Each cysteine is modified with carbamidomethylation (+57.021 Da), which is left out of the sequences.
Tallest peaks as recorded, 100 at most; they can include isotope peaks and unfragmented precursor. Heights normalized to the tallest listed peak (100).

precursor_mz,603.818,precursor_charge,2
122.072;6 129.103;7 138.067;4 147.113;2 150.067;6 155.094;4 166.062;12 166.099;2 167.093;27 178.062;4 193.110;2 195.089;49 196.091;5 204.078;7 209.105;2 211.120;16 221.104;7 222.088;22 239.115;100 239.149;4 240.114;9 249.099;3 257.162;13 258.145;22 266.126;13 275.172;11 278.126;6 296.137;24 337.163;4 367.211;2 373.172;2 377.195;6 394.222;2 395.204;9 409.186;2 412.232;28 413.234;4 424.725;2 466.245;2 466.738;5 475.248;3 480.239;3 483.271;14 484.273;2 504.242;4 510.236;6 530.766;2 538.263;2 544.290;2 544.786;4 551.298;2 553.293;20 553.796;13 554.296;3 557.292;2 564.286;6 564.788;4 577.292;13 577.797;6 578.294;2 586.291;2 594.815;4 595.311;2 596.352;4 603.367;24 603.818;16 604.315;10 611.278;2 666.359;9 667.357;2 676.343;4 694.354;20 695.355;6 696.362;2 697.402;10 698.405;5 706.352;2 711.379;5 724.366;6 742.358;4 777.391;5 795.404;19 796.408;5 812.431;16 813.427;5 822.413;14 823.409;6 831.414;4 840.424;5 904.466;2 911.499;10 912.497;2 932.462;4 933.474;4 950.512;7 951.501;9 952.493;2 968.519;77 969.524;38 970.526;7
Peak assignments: 129.103: y1-H2O, 147.113: y1, 167.093: internal-HG-CO, 195.089: internal-HG, 196.091: internal-HG isotope, 209.105: internal-AH, 211.120: a2, 221.104: b2-H2O, 239.115: b2, 257.162: y2-H2O, 258.145: y2-NH3, 266.126: internal-HQ, 275.172: y2, 278.126: b3-H2O, 296.137: b3, 337.163: internal-AHQ, 367.211: a4, 373.172: internal-GVDT, 377.195: b4-H2O, 394.222: y3-H2O, 395.204: b4, 409.186: internal-HGVD, 412.232: y3, 413.234: y3 isotope, 466.245: y4-NH3, 466.738: b9^2, 483.271: y4, 484.273: y4 isotope, 510.236: b5, 530.766: b10^2, 544.290: y10-H2O^2, 544.786: y10-NH3^2, 553.293: y10^2, 553.796: y10^2 isotope, 554.296: y10^2 2nd isotope, 594.815: parent-H2O^2, 595.311: parent-H2O^2 isotope, 596.352: y5, 603.818: parent^2, 604.315: parent^2 isotope, 611.278: b6, 697.402: y6, 698.405: y6 isotope, 706.352: b7-H2O, 724.366: b7, 777.391: b8-H2O, 795.404: b8, 796.408: b8 isotope, 812.431: y7, 813.427: y7 isotope, 904.466: a9, 911.499: y8, 912.497: y8 isotope, 932.462: b9, 950.512: y9-H2O, 951.501: y9-NH3, 968.519: y9, 969.524: y9 isotope, 970.526: y9 2nd isotope
Candidate sequences: {"THGVDTLAHQK": 0.99}
PTMs: none
Molecular formula: C51H83N17O17
Bonds covered: 10 of 10
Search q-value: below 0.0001
Observed mass: 1205.621 Da
Stretches of unproven order: none

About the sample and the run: Biological source: Arabidopsis thaliana. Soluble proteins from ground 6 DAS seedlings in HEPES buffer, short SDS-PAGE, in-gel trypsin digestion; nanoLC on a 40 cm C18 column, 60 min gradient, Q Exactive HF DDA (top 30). Sample details: strain: Col-0; genotype: wild type; material: seedlings (cotyledons); treatment: lincomycin; time: 6 days after sowing; extract: soluble protein fraction. For digestion, trypsin was used.